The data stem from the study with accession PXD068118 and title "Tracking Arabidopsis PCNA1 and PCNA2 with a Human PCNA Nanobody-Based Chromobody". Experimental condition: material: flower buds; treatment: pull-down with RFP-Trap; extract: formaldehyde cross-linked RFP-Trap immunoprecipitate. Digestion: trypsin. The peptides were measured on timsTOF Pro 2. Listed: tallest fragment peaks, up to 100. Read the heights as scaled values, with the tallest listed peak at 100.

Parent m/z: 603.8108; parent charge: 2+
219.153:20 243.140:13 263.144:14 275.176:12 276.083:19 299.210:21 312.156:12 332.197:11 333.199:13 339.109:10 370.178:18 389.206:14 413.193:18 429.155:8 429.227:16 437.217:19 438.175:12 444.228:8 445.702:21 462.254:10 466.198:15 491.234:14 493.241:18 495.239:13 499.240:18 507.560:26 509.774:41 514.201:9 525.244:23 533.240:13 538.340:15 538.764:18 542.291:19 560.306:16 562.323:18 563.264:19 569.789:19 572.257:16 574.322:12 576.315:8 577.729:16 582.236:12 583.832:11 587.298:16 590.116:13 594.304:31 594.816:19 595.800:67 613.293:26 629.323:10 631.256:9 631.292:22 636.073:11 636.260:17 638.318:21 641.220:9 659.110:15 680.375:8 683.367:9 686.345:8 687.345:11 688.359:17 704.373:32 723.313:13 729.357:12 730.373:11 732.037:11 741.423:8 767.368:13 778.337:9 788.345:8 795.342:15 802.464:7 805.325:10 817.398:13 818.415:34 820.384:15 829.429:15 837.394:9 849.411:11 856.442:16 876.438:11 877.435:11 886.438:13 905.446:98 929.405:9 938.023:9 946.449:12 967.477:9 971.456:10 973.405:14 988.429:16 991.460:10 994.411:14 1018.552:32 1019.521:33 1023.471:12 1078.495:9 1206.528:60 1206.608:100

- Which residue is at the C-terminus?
  K, lysine.

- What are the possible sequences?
  STLSNQMIGQK, confident

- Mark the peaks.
    275.176 y2
  332.197 y3
  576.315 y5
  704.373 y6
  818.415 y7
  905.446 y8
  1018.552 y9
  509.774 y9++
  560.306 y10++
  389.206 b4
  631.292 b6
  687.345 y6-NH3
  444.228 y8-H2O++
  613.293 b6-H2O
  594.816 precursor-H2O++

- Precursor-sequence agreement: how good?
  The m/z should be 603.8110 in theory, so the error is -0.3 ppm.

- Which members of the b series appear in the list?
  b4 and b6.